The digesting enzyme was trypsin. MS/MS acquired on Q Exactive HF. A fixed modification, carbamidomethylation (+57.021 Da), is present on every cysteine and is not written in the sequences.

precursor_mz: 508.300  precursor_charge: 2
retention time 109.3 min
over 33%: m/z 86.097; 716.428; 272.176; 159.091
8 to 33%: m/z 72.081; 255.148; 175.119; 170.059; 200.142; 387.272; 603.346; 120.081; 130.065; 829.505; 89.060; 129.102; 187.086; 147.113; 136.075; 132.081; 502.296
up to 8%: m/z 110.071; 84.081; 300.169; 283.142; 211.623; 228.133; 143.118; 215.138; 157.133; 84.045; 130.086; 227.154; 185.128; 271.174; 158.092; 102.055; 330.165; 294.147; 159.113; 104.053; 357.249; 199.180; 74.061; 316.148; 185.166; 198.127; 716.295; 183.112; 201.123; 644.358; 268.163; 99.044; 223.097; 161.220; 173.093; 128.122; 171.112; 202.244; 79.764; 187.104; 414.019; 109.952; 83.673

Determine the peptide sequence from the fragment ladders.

Precursor: m/z 508.300; charge: 2+; neutral mass: 1014.585 Da.

y series, C-terminal residue first, counted from water plus a proton (19.018):
y1 175.119: +156.101 = R
y3 387.272: +212.153 = a gap that may be L/I + V (this step gives no order)
y4 502.296: +115.024 = D
y5 603.346: +101.050 = T
y6 716.428: +113.082 = L/I
y7 829.505: +113.077 = L/I
Last y -> MH+ (whole peptide): 186.09 = W

The steps fix WLLTD<gap 212.153>R, where a mass stands for residues that they leave open. Any L could be I.

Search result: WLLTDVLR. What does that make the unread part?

212.153 = VL (calculated 212.152)
Calculated mass 1014.586 Da; observed 1014.585 Da.

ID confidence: 0.99
Annotated peaks:
ion	m/z
imm(V)	72.081
imm(T)	74.061
imm(L/I)	86.097
y1-NH3	158.092
imm(W)	159.091
y1	175.119
int(LT)	215.138
y2-NH3	271.174
a2	272.176
b2	300.169
int(TDV)	316.148
int(LTD)	330.165
y3	387.272
y4	502.296
y5	603.346
y6	716.428
y7	829.505